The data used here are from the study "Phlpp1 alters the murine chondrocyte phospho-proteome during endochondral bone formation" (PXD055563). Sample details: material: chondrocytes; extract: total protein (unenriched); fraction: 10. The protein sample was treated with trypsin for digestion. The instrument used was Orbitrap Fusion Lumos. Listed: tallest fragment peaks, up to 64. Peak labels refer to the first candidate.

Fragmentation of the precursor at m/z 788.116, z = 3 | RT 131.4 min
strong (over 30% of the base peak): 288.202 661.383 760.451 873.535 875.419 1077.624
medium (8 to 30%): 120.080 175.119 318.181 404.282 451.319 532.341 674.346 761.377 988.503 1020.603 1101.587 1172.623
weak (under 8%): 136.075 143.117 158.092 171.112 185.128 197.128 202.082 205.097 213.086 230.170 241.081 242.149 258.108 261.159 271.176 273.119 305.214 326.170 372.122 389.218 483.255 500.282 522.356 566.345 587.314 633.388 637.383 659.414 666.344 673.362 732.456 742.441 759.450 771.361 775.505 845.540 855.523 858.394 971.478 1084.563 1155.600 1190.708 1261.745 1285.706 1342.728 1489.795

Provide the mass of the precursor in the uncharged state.
2361.326 Da [(m/z − 1.00728) × 3].

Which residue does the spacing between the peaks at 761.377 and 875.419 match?
A difference of 114.042 is observed; it matches asparagine (N), residue mass 114.043.

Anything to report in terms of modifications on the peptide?
Yes, list a TMTpro tag on the N-terminus.

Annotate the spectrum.
- y1, 175.119
- y2, 288.202
- y4, 500.282
- y5, 587.314
- y6, 674.346
- y7, 761.377
- y8, 875.419
- y9, 988.503
- y10, 1101.587
- y11, 1172.623
- y12, 1285.706
- y13, 1342.728
- y14, 1489.795
- b1, 404.282
- b2, 532.341
- b3, 661.383
- b4, 760.451
- b5, 873.535
- b6, 1020.603
- b7, 1077.624
- b8, 1190.708
- b9, 1261.745
- y1-NH3, 158.092
- y2-NH3, 271.176
- y4-NH3, 483.255
- y8-NH3, 858.394
- y9-NH3, 971.478
- y10-NH3, 1084.563
- y11-NH3, 1155.600
- b4-H2O, 742.441
- b5-H2O, 855.523
- a3, 633.388
- a4, 732.456
- a5, 845.540
- GL-CO internal, 143.117
- GL internal, 171.112
- LA internal, 185.128
- NS internal, 202.082
- FG internal, 205.097
- PD internal, 213.086
- GLA internal, 242.149
- QE internal, 258.108
- IF internal, 261.159
- IFG internal, 318.181
- PDL internal, 326.170
- FGLA internal, 389.218
- immonium F, 120.080
- intact tag, 305.214

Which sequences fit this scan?
1. (tmtpro)-VQEVIFGLALLNSSSPDLR (99%)

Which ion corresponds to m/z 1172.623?
What appears at m/z 1172.623 is y11, namely the last 11 residues (ALLNSSSPDLR), charge 1+.

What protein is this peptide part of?
CCR4-NOT transcription complex subunit 1 (Cnot1, Q6ZQ08), residues 124 to 142.